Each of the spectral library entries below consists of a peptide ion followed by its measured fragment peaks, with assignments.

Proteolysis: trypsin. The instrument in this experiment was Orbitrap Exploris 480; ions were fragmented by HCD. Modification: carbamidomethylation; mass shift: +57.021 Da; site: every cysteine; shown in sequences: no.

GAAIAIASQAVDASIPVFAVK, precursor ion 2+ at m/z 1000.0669
197.128   0.069 int(PV), 200.102   0.085 b3, 215.084   0.066
233.095   0.069, 271.139   0.113, 285.192   0.059 a4
313.186   0.088 b4, 344.128   0.241, 356.228   0.092 a5
362.137   0.365, 384.223   0.300 b5, 447.226   0.090
455.260   0.155, 464.286   0.062 y4, 469.312   0.062 a6
475.221   0.094, 497.307   0.116 b6, 542.293   0.055
568.345   0.094 b7, 660.407   0.535 y6, 759.397   0.059
763.413   0.136, 773.493   0.059 y7, 854.473   0.099 b10
858.465   0.113, 860.522   0.095 y8, 931.558   0.099 y9
1028.569   0.173 y10-H2O, 1046.585   0.205 y10, 1099.608   0.143
1145.654   0.220 y11, 1216.692   0.240 y12, 1228.650   0.095
1329.698   0.195, 1344.751   0.089 y13, 1431.782   0.267 y14
1502.818   0.261 y15, 1525.819   1.000, 1615.904   0.077 y16
1686.945   0.056 y17
Conf.: very strong

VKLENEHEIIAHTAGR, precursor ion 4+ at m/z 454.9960
102.055   0.027 E immonium, 110.071   0.315 H immonium, 129.102   1.000
145.097   0.022, 173.128   0.025, 175.119   0.030 y1
183.149   0.024, 185.164   0.167, 213.159   0.057
215.138   0.086, 228.170   0.060 b2, 232.139   0.028 y2
243.133   0.062, 267.109   0.022, 270.181   0.033
271.146   0.035 y5(2+), 303.177   0.088 y3, 363.207   0.027 y7(2+)
399.224   0.019, 404.224   0.233 y4, 440.711   0.021
484.272   0.021 y9(2+), 510.279   0.070, 530.605   0.037 y14(3+)
531.271   0.024, 541.283   0.091 y5, 552.800   0.036 y10(2+)
612.321   0.099 y6, 623.278   0.020, 660.369   0.026
674.345   0.021 y12(2+), 674.845   0.023 y12(2+)+i, 696.341   0.193
725.397   0.065 y7, 726.412   0.029, 738.855   0.021 y13(2+)
752.318   0.048, 838.486   0.027 y8, 865.404   0.040
1049.537   0.023
Conf.: very strong

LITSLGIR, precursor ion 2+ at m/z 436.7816
110.071   0.049, 120.081   0.112, 129.102   0.164
133.043   0.087, 136.076   0.097, 147.113   0.074
173.128   0.118 int(SL-CO), 175.119   0.211 y1, 185.165   0.088
199.180   0.625 a2, 201.123   0.381 int(SL), 215.138   0.048 int(IT)
221.128   0.299, 227.175   0.152 b2, 246.126   0.066
248.160   0.052, 249.123   0.087, 303.213   0.217
345.225   0.061 y3, 385.219   0.055, 395.230   0.050
417.244   0.068, 418.241   0.056, 458.311   0.048 y4
484.322   0.051, 489.254   0.045, 526.266   0.074
531.322   0.141, 545.341   0.152 y5, 613.331   0.056
625.338   0.179, 630.388   0.126, 645.357   0.060
646.387   1.000 y6, 660.346   0.071, 743.484   0.042
759.439   0.080, 770.354   0.041, 772.404   0.048
773.430   0.049
Conf.: very strong